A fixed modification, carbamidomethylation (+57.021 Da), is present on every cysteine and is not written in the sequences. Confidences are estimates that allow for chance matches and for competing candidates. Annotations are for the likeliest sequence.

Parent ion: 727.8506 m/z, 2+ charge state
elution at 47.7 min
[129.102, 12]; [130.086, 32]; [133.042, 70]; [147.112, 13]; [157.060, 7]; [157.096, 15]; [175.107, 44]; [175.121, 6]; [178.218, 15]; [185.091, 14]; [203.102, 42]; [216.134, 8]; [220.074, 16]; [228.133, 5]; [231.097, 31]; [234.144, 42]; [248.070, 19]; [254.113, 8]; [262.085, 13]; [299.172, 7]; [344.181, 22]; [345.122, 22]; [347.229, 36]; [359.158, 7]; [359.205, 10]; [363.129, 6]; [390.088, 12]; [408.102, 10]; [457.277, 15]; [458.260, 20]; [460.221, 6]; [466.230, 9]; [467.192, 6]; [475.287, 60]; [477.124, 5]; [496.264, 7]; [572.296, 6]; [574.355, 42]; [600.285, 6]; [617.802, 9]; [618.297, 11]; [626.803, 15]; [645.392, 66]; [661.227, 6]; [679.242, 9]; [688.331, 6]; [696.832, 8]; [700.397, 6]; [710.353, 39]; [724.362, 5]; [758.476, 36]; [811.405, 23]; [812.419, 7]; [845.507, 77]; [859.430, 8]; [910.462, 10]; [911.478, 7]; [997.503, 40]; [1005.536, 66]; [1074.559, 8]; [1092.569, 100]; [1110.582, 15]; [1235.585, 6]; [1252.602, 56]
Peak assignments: 147.112 is y1 +K | 234.144 is y2 +S | 347.229 is y3 +L | 475.287 is y4 +Q | 574.355 is y5 +V | 645.392 is y6 +A | 758.476 is y7 +L | 845.507 is y8 +S | 1005.536 is y9 +C | 1092.569 is y10 +S | 1252.602 is y11 +C | 626.803 is y11 2+ | 203.102 is b2 +TT | 363.129 is b3 +C | 129.102 is y1-H2O | 130.086 is y1-NH3 | 216.134 is y2-H2O | 457.277 is y4-H2O | 458.260 is y4-NH3 | 1074.559 is y10-H2O | 617.802 is y11-H2O 2+ | 185.091 is b2-H2O | 345.122 is b3-H2O | 175.107 is a2 | 220.074 is internal-CS-CO | 228.133 is internal-VQ | 248.070 is internal-CS | 262.085 is internal-TC | 299.172 is internal-AVQ | 390.088 is internal-CSC-H2O | 408.102 is internal-CSC | 133.042 is immonium C(cam)
Assignment: TTCSCSLAVQLSK, probability 99%
Mods: only the fixed ones
Formula: C58H103N17O22S2
Precursor mass error: -2.6 ppm
Bonds covered: 11 of 12
Neutral mass: 1453.687 Da
Order not fixed by the main ion series: none

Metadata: Taxonomy: Homo sapiens. Sample conditions: material: retinal pigment epithelium, organelle-enriched fraction; clinical group: no AMD (Minnesota Grading System stage 1). Protein digestion was performed with trypsin. MS/MS acquired on Orbitrap Fusion Lumos.